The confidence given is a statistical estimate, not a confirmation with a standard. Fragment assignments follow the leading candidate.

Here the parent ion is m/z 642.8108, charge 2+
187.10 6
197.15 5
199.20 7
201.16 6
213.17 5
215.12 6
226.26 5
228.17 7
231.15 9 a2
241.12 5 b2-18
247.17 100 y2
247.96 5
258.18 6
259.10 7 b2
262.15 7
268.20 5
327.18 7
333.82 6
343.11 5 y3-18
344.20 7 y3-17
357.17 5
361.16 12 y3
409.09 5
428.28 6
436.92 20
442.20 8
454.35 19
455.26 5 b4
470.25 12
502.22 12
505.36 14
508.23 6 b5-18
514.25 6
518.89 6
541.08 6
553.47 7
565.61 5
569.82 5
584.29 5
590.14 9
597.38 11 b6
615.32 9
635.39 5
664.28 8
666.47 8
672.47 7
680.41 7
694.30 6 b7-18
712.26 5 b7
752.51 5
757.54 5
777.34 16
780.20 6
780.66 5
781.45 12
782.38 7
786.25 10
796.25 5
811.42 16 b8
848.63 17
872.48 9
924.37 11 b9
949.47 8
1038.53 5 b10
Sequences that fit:
1) EEPVAADVINPM, 0.99
Modified residues: none | Elemental formula: C55H89N13O20S | Calculated monoisotopic mass: 1283.6068 Da | Bonds covered: 7 of 11 | Source protein: U4/U6.U5 tri-snRNP-associated protein 1 (Sart1, Q9Z315) | Organism: Mus musculus | Observed mass: 1283.607 Da

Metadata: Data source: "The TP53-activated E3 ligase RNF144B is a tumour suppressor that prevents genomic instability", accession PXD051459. Material from Mus musculus was analysed. Digestion was done with trypsin. Instrument: Orbitrap Eclipse; fragmentation: HCD. Low-resolution MS/MS; allow 0.5 m/z on fragment masses.